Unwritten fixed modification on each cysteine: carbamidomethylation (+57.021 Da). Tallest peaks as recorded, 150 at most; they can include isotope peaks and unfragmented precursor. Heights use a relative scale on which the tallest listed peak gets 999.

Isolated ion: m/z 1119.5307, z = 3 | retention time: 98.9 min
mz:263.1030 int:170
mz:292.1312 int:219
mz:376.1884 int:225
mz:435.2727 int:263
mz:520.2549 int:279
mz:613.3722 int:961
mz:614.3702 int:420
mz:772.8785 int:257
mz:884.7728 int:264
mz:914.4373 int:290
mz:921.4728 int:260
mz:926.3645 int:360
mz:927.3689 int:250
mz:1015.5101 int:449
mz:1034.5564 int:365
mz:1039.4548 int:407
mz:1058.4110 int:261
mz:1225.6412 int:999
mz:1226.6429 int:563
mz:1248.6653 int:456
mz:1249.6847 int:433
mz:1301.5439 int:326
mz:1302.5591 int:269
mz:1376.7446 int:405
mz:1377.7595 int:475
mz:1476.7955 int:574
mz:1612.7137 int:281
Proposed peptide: MHIDNEDALFDWLSDELSPITDADPNALAK, probability 60%
Fragment annotation: 1225.6412 y12, 613.3722 y6, 1226.6429 y12 isotope, 1015.5101 y10, 614.3702 y6 isotope, 1039.4548 b9, 926.3645 b8, 1301.5439 b11, 927.3689 b8 isotope, 376.1884 int LFD

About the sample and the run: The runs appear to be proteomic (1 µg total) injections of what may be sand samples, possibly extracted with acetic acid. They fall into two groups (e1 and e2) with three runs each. The digesting enzyme was trypsin. These are HCD spectra.